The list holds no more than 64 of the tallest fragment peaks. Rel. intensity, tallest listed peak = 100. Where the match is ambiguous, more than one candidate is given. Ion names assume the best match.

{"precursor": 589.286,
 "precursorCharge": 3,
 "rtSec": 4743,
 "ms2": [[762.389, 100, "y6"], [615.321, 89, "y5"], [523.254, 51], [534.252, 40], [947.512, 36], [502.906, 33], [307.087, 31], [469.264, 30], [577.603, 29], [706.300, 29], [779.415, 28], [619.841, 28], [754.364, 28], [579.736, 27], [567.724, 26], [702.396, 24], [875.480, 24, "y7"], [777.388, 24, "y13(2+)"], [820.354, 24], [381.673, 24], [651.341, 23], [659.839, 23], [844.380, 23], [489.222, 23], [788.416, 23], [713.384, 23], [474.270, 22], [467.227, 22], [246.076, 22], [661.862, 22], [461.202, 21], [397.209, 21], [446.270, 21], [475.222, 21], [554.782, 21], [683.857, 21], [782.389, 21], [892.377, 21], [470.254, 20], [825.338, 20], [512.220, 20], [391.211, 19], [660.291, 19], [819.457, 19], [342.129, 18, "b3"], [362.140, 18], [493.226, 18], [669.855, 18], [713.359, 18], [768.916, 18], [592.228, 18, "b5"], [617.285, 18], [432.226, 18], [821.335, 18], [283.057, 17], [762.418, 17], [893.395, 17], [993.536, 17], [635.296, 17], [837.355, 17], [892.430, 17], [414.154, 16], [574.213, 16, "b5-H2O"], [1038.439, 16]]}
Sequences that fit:
  DPESYLDAIFFSPHK | 90%
Chemical formula: C83H116N18O25
Monoisotopic mass: 1764.8359 Da
Backbone bonds with an ion: 6 of 14
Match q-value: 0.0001
Protein match: Selenocysteine lyase/Cysteine desulfurase (SAMN05444388_11558, A0A1M5V0B9)
Location: 241-255
Precursor neutral mass: 1764.836 Da
Order not fixed by the main ion series: D1-P2, S4-Y5, L6-A8, F11-K15

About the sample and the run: This one is from Flavobacterium johnsoniae. Recorded for this sample: medium: CYE medium. The peptides come from proteins digested with trypsin. The measurements were made on timsTOF Pro.